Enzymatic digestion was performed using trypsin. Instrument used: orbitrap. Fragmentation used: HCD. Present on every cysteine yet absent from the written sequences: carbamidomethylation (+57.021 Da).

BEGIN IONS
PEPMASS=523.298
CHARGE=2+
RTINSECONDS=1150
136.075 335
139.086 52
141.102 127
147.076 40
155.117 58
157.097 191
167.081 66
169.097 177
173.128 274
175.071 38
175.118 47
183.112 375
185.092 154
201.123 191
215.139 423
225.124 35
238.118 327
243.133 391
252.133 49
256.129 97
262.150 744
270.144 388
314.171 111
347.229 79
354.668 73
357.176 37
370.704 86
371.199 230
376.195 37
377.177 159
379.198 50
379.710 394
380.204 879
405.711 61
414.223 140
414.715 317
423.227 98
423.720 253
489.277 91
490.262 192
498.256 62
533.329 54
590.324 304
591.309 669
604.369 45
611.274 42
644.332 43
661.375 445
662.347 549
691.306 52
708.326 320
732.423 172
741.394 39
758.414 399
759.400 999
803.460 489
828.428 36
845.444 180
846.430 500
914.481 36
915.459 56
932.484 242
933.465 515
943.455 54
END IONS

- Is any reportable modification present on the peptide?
  No, none to report.

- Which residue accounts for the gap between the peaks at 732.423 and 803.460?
  gap=71.037; residue=alanine (A); residue mass=71.037

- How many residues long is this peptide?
  11 residues.

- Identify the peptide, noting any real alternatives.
  LEAAGASVTVK
Confidence in the match: 99%
Close rivals: none

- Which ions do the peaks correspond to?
  a2 at 215.14 | b2-H2O at 225.12 | b2 at 243.13 | b3 at 314.17 | y3 at 347.23 | y5 at 533.33 | y6 at 604.37 | y8 at 732.42 | y9 at 803.46